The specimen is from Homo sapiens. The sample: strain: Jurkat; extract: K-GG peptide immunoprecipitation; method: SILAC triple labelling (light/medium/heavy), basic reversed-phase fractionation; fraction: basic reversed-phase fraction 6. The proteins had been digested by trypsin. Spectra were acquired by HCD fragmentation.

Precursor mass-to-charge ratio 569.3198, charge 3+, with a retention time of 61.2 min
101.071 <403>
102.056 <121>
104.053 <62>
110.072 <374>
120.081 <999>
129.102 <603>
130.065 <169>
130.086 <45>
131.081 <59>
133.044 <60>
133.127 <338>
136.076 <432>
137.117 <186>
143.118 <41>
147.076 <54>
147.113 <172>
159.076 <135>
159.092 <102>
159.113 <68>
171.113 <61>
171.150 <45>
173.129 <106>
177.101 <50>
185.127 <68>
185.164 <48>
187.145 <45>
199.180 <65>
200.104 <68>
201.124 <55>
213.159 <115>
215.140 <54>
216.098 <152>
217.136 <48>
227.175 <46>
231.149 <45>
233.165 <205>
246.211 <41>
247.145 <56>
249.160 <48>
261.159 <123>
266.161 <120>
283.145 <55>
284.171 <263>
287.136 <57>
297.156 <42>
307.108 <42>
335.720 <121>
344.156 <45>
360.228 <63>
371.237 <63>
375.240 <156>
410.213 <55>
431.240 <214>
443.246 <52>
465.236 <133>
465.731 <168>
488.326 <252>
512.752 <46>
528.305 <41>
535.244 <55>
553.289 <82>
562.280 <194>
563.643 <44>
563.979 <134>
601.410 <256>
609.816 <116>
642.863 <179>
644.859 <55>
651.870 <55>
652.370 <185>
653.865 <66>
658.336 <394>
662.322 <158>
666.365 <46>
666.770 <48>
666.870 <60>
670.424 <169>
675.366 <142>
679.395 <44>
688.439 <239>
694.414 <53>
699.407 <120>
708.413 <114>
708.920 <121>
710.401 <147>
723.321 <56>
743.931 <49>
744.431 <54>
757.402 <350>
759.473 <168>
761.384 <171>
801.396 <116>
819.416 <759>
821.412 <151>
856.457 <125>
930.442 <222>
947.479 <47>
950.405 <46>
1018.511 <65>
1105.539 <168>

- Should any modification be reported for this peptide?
  No, none.

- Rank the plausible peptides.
    KFVLLSAQGSLMFHK (0.99)

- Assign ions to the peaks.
  120.08: immonium F
819.42: y7+
129.10: y1-H2O+
101.07: immonium Q
658.34: y5-NH3+
110.07: immonium H
284.17: y2+
601.41: b5+
488.33: b4+
688.44: b6+
930.44: y8-NH3+
431.24: y3+
562.28: y4+
147.11: y1+
670.42: b6-H2O+
1105.54: y10+
759.47: b7+
465.73: y8-NH3++
375.24: b3+
675.37: y5+
159.08: int(SA)
465.24: y8-H2O++
335.72: b6-H2O++
266.16: y2-H2O+
609.82: y11++
801.40: y7-H2O+
213.16: int(VL)
173.13: int(LS-CO)
200.10: int(AQ)
199.18: int(LL-CO)
1018.51: y9+
360.23: int(FVL)
371.24: b7-H2O++
104.05: immonium M
666.87: y12++ 13C
131.08: int(SA-CO)
287.14: int(SAQ)
247.15: int(FV)
201.12: int(LS)
410.21: y7++
185.16: int(VL-CO)
947.48: y8+
666.37: y12++
227.18: int(LL)
130.09: y1-NH3+
344.16: int(SAQG)
563.64: prec-NH3+++

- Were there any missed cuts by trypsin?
  1, namely after K1.

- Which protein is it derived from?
  Nuclear pore complex protein Nup155 (NUP155, O75694), residues 499 to 513.

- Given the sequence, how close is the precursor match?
  Compared with the calculated m/z (569.3201), the error amounts to -0.6 ppm.